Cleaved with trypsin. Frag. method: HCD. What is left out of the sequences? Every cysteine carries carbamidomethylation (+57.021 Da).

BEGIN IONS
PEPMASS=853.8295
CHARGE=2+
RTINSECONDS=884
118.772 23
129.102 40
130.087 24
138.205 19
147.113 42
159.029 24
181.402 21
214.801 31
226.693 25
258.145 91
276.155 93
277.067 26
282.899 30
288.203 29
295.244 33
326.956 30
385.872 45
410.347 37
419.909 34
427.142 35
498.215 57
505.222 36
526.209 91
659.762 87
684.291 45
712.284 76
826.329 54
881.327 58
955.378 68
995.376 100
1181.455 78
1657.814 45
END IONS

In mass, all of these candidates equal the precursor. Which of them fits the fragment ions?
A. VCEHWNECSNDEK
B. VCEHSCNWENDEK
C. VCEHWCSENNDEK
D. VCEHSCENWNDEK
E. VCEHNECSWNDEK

Choice A, VCEHWNECSNDEK. Matches (b and y ions) = 11 for A, 6 for B, 8 for C, 6 for D and 6 for E.

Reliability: 99%
Fragment annotation:
- 995.376: y8
- 276.155: y2
- 526.209: b4
- 258.145: y2-H2O
- 659.762: y10²⁺
- 1181.455: y9
- 712.284: b5
- 955.378: b7
- 881.327: y7
- 498.215: a4
- 826.329: b6
- 684.291: a5
- 147.113: y1
- 129.102: y1-H2O
- 505.222: y4
- 427.142: int CEH
- 130.087: y1-NH3